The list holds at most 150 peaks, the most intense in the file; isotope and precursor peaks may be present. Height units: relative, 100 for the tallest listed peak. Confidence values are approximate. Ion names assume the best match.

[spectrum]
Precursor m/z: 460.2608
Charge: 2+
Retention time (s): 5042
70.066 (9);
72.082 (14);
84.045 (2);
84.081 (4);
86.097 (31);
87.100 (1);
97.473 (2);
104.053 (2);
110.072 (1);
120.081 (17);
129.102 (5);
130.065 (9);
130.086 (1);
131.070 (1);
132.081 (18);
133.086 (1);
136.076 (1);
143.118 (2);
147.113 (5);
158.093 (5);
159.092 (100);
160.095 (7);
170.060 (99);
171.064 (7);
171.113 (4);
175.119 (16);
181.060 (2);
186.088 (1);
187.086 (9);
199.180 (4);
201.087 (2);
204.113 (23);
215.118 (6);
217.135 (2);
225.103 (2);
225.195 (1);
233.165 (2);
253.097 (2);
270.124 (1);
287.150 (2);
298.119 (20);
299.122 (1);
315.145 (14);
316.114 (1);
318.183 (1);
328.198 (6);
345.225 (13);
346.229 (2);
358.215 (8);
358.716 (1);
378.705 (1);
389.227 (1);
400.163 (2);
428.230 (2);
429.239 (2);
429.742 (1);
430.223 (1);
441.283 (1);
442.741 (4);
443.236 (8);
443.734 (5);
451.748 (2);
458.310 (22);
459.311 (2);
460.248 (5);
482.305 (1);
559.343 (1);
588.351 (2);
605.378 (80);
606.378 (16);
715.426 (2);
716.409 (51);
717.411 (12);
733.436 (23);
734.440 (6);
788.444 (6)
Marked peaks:
y1 +R 175.119
y3 +GL 345.225
y4 +L 458.310
y5 +F 605.378
y6 +Q 733.436
b2 +WQ 315.145
y1-NH3 158.093
y3-NH3 328.198
y4-NH3 441.283
y5-NH3 588.351
y6-NH3 716.409
b2-NH3 298.119
a2 287.150
prec-NH3^2 451.748
internal LG-CO 143.118
internal LG 171.113
internal FLG 318.183
immonium Q-NH3 84.045
immonium L/I 86.097
immonium F 120.081
immonium W 159.092
immonium L/I+i 87.100
immonium W+i 160.095
b2-NH3+i 299.122
y3+i 346.229
y4+i 459.311
y5+i 606.378
y6-NH3+i 717.411
y6+i 734.440
Rank 1: WQFLGLR
Estimated confidence: 0.99
Mods: none
Calculated mass: 918.5076 Da
Mass error: -0.6 ppm
Measured neutral mass: 918.507 Da

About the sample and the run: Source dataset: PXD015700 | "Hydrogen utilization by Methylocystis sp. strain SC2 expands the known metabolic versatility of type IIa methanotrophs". The sample material stems from Methylocystis hydrogenophila. Experimental condition: strain: SC2; material: cells. Peptides were produced with trypsin as the protease. Source instrument: Q Exactive.